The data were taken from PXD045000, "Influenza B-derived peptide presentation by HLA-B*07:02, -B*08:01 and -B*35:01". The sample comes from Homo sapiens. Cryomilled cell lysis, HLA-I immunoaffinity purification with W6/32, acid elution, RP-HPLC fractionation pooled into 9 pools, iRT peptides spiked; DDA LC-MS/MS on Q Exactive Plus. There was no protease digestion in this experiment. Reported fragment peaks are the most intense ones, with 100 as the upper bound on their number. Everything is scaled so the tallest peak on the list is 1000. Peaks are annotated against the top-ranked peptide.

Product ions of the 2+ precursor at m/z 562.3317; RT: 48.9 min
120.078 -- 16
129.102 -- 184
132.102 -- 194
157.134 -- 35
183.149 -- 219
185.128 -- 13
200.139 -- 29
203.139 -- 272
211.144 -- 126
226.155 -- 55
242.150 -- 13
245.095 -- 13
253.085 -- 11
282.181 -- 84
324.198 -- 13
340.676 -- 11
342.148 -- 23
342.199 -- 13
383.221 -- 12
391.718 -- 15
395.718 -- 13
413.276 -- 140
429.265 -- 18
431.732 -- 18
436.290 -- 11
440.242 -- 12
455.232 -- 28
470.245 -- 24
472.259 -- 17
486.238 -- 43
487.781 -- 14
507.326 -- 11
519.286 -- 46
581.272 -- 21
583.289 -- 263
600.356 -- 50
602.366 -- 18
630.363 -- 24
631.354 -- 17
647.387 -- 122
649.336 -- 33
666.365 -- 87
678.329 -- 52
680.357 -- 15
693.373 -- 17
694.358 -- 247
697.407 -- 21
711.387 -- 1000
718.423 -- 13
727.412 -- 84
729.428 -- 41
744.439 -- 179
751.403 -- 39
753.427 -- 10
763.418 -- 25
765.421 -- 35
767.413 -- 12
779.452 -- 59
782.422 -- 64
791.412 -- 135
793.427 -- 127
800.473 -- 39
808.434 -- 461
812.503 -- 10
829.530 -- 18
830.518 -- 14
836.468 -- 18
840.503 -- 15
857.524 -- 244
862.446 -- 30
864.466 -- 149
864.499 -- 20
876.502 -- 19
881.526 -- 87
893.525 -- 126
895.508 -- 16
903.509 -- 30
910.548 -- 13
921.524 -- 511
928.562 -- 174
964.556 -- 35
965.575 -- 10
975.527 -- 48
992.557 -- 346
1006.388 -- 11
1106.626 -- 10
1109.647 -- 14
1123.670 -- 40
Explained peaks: 132.102 -> y1; 203.139 -> y2; 413.276 -> y4; 226.155 -> b2; 470.245 -> b4; 711.387 -> b6; 808.434 -> b7; 921.524 -> b8; 992.557 -> b9; 185.128 -> y2-H2O; 647.387 -> b6-CH4SO; 693.373 -> b6-H2O; 694.358 -> b6-NH3; 744.439 -> b7-CH4SO; 791.412 -> b7-NH3; 395.718 -> b7-H2O++; 857.524 -> b8-CH4SO; 903.509 -> b8-H2O; 928.562 -> b9-CH4SO; 975.527 -> b9-NH3; 487.781 -> b9-H2O++; 893.525 -> a8; 183.149 -> internal PL-CO; 211.144 -> internal PL; 242.150 -> internal LQ; 245.095 -> internal PM[+15.9949]; 282.181 -> internal PLA; 342.148 -> internal PPM[+15.9949]; 455.232 -> internal PPM[+15.9949]L; 486.238 -> internal PM[+15.9949]LQ; 583.289 -> internal PPM[+15.9949]LQ
Plausible peptides:
#1 KPPM[+15.9949]LQPLAL	confident, 99%
Modifications: oxidation on M4
Molecular formula: C52H90N12O13S
Monoisotopic mass: 1122.6471 Da
Species: Homo sapiens
Observed mass: 1122.649 Da